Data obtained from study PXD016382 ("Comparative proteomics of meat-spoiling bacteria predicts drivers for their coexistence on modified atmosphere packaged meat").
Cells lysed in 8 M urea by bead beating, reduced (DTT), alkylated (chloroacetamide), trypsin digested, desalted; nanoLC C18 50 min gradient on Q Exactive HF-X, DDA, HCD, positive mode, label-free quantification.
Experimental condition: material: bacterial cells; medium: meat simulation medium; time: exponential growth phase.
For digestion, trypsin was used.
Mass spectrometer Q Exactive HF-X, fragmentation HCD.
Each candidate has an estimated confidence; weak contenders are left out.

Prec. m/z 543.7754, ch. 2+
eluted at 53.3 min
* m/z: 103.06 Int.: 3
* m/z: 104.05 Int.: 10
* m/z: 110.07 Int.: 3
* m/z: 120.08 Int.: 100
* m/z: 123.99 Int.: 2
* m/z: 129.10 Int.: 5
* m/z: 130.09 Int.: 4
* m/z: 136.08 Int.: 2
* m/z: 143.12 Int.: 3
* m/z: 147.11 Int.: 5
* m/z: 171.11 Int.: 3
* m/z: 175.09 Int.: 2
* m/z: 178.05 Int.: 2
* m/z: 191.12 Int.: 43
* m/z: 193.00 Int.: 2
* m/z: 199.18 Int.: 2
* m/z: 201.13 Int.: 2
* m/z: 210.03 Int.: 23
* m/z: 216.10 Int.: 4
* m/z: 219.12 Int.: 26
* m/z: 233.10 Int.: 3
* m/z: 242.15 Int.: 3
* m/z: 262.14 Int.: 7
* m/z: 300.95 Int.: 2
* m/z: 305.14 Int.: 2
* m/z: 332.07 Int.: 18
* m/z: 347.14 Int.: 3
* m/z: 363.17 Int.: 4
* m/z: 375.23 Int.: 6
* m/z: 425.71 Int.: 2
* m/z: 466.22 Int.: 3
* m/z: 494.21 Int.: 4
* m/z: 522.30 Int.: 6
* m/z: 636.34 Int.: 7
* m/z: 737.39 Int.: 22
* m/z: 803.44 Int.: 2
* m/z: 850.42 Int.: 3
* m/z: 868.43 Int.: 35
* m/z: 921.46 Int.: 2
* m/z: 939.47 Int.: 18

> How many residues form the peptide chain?
Residue count: 9.

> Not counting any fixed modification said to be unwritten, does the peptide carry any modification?
No modifications to list.

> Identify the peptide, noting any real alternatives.
1. FAMTNFLDK: almost certain, 99%

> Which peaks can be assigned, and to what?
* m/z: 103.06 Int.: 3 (unknown)
* m/z: 104.05 Int.: 10 (Imm-M)
* m/z: 110.07 Int.: 3 (unknown)
* m/z: 120.08 Int.: 100 (Imm-F)
* m/z: 123.99 Int.: 2 (unknown)
* m/z: 129.10 Int.: 5 (y1-H2O+)
* m/z: 130.09 Int.: 4 (y1-NH3+)
* m/z: 136.08 Int.: 2 (unknown)
* m/z: 143.12 Int.: 3 (unknown)
* m/z: 147.11 Int.: 5 (y1+)
* m/z: 171.11 Int.: 3 (unknown)
* m/z: 175.09 Int.: 2 (unknown)
* m/z: 178.05 Int.: 2 (unknown)
* m/z: 191.12 Int.: 43 (a2+)
* m/z: 193.00 Int.: 2 (unknown)
* m/z: 199.18 Int.: 2 (unknown)
* m/z: 201.13 Int.: 2 (unknown)
* m/z: 210.03 Int.: 23 (unknown)
* m/z: 216.10 Int.: 4 (internal TN)
* m/z: 219.12 Int.: 26 (b2+)
* m/z: 233.10 Int.: 3 (internal MT)
* m/z: 242.15 Int.: 3 (unknown)
* m/z: 262.14 Int.: 7 (y2+)
* m/z: 300.95 Int.: 2 (unknown)
* m/z: 305.14 Int.: 2 (unknown)
* m/z: 332.07 Int.: 18 (unknown)
* m/z: 347.14 Int.: 3 (internal MTN)
* m/z: 363.17 Int.: 4 (internal TNF)
* m/z: 375.23 Int.: 6 (y3+)
* m/z: 425.71 Int.: 2 (y7-H2O++)
* m/z: 466.22 Int.: 3 (unknown)
* m/z: 494.21 Int.: 4 (internal MTNF)
* m/z: 522.30 Int.: 6 (y4+)
* m/z: 636.34 Int.: 7 (y5+)
* m/z: 737.39 Int.: 22 (y6+)
* m/z: 803.44 Int.: 2 (unknown)
* m/z: 850.42 Int.: 3 (y7-H2O+)
* m/z: 868.43 Int.: 35 (y7+)
* m/z: 921.46 Int.: 2 (y8-H2O+)
* m/z: 939.47 Int.: 18 (y8+)

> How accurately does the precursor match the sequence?
Taking 543.7681 as the calculated m/z, the error equals +13.5 ppm.